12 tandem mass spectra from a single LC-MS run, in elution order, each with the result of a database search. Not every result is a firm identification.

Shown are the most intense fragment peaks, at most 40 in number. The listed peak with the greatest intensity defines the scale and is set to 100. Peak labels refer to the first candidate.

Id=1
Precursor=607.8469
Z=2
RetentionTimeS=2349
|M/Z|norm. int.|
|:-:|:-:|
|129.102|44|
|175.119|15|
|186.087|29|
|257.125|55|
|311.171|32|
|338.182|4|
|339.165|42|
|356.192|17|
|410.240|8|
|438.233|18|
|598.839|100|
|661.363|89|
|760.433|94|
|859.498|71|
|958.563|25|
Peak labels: 175.119 y1 +R, 661.363 y6, 760.433 y7 +V, 859.498 y8 +V, 958.563 y9 +V, 186.087 b2 +QG, 257.125 b3 +A, 356.192 b4 +V, 338.182 b4-H2O, 339.165 b4-NH3, 438.233 b5-NH3, 598.839 prec-H2O++
Likeliest peptide: QGAVVVGETAKR - firm
Mods: none; Calculated mass: 1213.6779 Da; Backbone bonds with an ion: 6 of 11; Observed mass: 1213.679 Da

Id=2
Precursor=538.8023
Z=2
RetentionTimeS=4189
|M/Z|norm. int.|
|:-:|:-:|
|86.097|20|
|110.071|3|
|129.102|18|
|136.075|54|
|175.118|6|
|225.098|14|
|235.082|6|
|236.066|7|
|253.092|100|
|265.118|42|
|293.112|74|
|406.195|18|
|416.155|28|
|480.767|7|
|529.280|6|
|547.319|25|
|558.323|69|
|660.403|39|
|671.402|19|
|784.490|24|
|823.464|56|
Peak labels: 558.323 y5, 671.402 y6 +L, 784.490 y7 +I, 293.112 b2 +YE, 406.195 b3 +I, 129.102 y1-H2O, 265.118 a2, 86.097 imm(L/I), 136.075 imm(Y)
Likeliest peptide: YEILPGKEK - good
Mods: none; Calculated mass: 1075.5914 Da; Backbone bonds with an ion: 3 of 8; Observed mass: 1075.590 Da
Apparently also in the isolation window: DHYLTAVTR, charge 2, m/z 538.28; its peaks: 175.118 y1, 253.092 b2, 416.155 b3, 547.319 y5, 660.403 y6, 823.464 y7

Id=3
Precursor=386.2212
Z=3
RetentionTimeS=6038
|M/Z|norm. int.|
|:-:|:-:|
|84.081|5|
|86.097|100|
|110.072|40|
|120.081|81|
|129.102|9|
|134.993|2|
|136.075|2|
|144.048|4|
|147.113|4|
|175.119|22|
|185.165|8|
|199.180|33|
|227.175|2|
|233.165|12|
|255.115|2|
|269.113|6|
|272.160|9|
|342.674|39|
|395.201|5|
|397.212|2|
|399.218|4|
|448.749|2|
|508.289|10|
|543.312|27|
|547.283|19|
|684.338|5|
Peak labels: 175.119 y1 +R, 547.283 y5, 684.338 y6 +H, 342.674 y6++, 399.218 y7++ +L, 448.749 y8++ +V, 233.165 a2, 395.201 int HGTV, 86.097 imm(L/I), 110.072 imm(H), 120.081 imm(F)
Likeliest peptide: FLVLHGTVDR - firm
Mods: none; Calculated mass: 1155.6400 Da; Backbone bonds with an ion: 5 of 9; Observed mass: 1155.642 Da

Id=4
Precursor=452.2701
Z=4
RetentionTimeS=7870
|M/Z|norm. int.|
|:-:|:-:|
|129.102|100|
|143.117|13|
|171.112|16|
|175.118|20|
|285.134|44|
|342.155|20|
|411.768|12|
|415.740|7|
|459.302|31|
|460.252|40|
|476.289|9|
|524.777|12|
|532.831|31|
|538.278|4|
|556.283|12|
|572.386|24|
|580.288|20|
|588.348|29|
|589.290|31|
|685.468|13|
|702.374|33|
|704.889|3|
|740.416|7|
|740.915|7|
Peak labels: 459.302 y4, 572.386 y5 +L, 685.468 y6 +L, 411.768 y7++ +H, 476.289 y8++ +E, 532.831 y9++ +L, 740.416 y13++, 129.102 y1-H2O, 588.348 y10-NH3++, 740.915 y13++ isotope
Likeliest peptide: VKVASEQLEHLLGVRK - tentative; else VKVTGEQLEHLLGVRK - tentative
The evidence is split between these peptides.
Observed mass: 1805.051 Da
Apparently also in the isolation window: FHGLTPTSMKLEGLDR, charge 4, m/z 451.24; its peaks: 175.118 y1, 285.134 b2, 342.155 b3, 460.252 y4, 556.283 b5, 589.290 y5, 702.374 y6

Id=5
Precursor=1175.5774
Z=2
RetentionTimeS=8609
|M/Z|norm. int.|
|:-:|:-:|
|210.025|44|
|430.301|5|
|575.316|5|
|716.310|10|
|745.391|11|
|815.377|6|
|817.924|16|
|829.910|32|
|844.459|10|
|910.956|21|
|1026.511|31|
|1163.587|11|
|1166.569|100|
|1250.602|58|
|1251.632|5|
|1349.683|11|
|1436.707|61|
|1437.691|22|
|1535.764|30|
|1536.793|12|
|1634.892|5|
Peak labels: 575.316 y5, 1026.511 y9, 1250.602 y11 +SH, 1349.683 y12 +V, 1436.707 y13 +S, 1535.764 y14 +V, 817.924 y15++ +V, 910.956 y17++ +AD, 716.310 b7, 815.377 b8 +V, 1166.569 prec-H2O++
Likeliest peptide: EALTDADVVSVSHGAWHGELTR - good
Mods: none; Calculated mass: 2349.1349 Da; Backbone bonds with an ion: 8 of 21; Observed mass: 2349.140 Da

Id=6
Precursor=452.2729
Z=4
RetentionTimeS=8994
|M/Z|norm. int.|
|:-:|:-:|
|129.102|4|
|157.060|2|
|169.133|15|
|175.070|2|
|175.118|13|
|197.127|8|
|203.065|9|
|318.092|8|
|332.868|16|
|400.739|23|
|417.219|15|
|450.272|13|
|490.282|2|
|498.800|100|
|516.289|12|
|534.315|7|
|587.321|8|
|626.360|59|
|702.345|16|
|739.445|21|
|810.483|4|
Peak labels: 175.118 y1 +R, 400.739 y7++, 450.272 y8++ +V, 498.800 y9++ +P, 332.868 y9+++, 534.315 y10++ +A, 626.360 b5, 739.445 b6 +I, 810.483 b7 +A, 490.282 y9-NH3++, 169.133 int PV-CO, 197.127 int PV
Likeliest peptide: IRQLDIAPVVAEAVRR - good
Mods: none; Calculated mass: 1805.0636 Da; Backbone bonds with an ion: 6 of 15; Observed mass: 1805.062 Da

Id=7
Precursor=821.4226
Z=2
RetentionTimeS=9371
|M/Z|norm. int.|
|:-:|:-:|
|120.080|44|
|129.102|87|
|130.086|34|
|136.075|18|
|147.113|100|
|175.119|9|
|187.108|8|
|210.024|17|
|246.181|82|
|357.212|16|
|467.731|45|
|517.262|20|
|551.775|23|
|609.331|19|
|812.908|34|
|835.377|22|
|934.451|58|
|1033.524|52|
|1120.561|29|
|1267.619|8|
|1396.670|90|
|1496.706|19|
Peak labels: 147.113 y1 +K, 246.181 y2 +V, 609.331 y5 +SFE, 835.377 b8, 934.451 b9 +V, 467.731 b9++, 1033.524 b10 +V, 517.262 b10++, 1120.561 b11 +S, 1267.619 b12 +F, 1396.670 b13 +E, 129.102 y1-H2O, 130.086 y1-NH3, 357.212 y3-H2O, 551.775 b11-H2O++, 812.908 prec-NH3++, 187.108 int VS, 120.080 imm(F)
Likeliest peptide: RQMSGFGAVVSFEVK - firm
Mods: none; Calculated mass: 1640.8345 Da; Backbone bonds with an ion: 7 of 14; Observed mass: 1640.831 Da

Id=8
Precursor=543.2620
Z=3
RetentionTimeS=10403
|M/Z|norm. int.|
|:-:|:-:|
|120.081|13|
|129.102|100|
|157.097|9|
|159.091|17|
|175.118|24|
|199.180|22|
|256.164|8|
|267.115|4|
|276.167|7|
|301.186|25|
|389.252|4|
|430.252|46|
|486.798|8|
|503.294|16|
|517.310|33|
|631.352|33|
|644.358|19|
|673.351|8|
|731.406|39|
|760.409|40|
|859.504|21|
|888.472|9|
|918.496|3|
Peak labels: 175.118 y1 +R, 276.167 y2 +T, 389.252 y3 +I, 517.310 y4 +Q, 760.409 y6 +GW, 888.472 y7 +Q, 267.115 a2, 159.091 imm(W)
Likeliest peptide: MYGGSMIQGWQITR - good
Mods: none; Calculated mass: 1626.7647 Da; Backbone bonds with an ion: 6 of 13; Observed mass: 1626.764 Da

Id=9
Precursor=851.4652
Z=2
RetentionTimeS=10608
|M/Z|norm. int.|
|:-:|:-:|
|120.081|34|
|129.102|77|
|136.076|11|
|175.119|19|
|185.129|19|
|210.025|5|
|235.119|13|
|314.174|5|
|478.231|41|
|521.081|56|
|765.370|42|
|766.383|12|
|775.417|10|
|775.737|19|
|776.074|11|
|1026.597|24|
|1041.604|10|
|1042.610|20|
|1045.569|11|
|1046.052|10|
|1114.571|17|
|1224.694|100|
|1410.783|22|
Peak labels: 175.119 y1 +R, 1026.597 y10, 1224.694 y12 +PT, 478.231 b4, 136.076 imm(Y)
Likeliest peptide: KYGEPTPAALVESALR - good
Mods: none; Calculated mass: 1700.9097 Da; Backbone bonds with an ion: 3 of 15; Observed mass: 1700.916 Da

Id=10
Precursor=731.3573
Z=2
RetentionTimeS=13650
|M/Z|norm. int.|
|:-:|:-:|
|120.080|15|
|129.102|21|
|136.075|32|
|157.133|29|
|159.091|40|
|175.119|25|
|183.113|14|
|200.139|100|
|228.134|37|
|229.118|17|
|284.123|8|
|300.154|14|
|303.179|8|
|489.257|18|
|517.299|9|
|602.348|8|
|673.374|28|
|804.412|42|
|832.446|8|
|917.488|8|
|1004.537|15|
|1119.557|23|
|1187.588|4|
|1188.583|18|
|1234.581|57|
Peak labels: 175.119 y1 +R, 303.179 y2 +Q, 489.257 y3 +W, 602.348 y4 +L, 673.374 y5 +A, 804.412 y6 +M, 917.488 y7 +L, 1004.537 y8 +S, 1119.557 y9 +D, 1234.581 y10 +D, 228.134 b2 +NL, 200.139 a2, 229.118 int LD, 159.091 imm(W)
Likeliest peptide: NLDDSLMALWQR - good
Mods: none; Calculated mass: 1460.7082 Da; Backbone bonds with an ion: 10 of 11; Observed mass: 1460.700 Da

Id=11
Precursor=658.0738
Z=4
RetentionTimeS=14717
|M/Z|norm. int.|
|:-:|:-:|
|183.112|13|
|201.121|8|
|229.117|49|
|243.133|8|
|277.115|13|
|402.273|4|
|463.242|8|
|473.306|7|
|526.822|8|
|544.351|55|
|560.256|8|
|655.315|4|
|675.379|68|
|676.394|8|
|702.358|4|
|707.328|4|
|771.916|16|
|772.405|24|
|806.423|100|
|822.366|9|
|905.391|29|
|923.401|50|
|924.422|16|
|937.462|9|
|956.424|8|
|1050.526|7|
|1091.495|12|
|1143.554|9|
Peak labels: 402.273 y4, 473.306 y5 +A, 544.351 y6 +A, 675.379 y7 +M, 806.423 y8 +M, 560.256 b5, 707.328 b6 +F, 822.366 b7 +D, 923.401 b8 +T, 655.315 b12++, 201.121 y2-NH3, 702.358 y14-H2O++, 905.391 b8-H2O, 1091.495 b10-H2O
Likeliest peptide: GAHFFFDTVSVTGTENIMMAAALAK - good
Mods: none; Calculated mass: 2628.2716 Da; Backbone bonds with an ion: 10 of 24; Observed mass: 2628.266 Da

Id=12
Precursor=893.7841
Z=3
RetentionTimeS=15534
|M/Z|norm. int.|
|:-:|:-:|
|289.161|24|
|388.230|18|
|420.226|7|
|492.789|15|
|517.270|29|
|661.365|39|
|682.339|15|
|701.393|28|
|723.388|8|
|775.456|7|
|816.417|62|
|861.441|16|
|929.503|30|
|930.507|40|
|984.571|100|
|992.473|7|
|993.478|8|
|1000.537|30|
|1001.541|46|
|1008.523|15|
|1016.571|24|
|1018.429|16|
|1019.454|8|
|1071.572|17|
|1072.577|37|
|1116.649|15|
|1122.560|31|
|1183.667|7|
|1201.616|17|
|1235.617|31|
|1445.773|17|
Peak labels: 420.226 y4, 861.441 y8, 1008.523 y9 +F, 1122.560 y10 +N, 1235.617 y11 +L, 1445.773 y13 +PL, 723.388 y13++, 816.417 y15++ +GE
Likeliest peptide: AITNVVMMGMGEPLLNFDNVIAAMK - good
Mods: none; Calculated mass: 2678.3304 Da; Backbone bonds with an ion: 7 of 24; Observed mass: 2678.330 Da

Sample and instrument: Sample source (organism): Pseudomonas putida KT2440. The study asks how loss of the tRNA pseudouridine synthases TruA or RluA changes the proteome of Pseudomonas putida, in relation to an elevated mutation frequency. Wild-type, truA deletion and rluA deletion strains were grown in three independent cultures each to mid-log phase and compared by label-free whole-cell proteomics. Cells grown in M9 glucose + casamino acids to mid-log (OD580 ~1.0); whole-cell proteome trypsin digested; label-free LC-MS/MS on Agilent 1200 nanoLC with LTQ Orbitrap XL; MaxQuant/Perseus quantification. Recorded for this sample: strain: PaW85 (KT2440 isogenic); material: whole cells; genotype: truA deletion; medium: M9 glucose + casamino acids; time: mid-log phase. Proteins were digested with trypsin. Analysis was carried out on LTQ Orbitrap XL.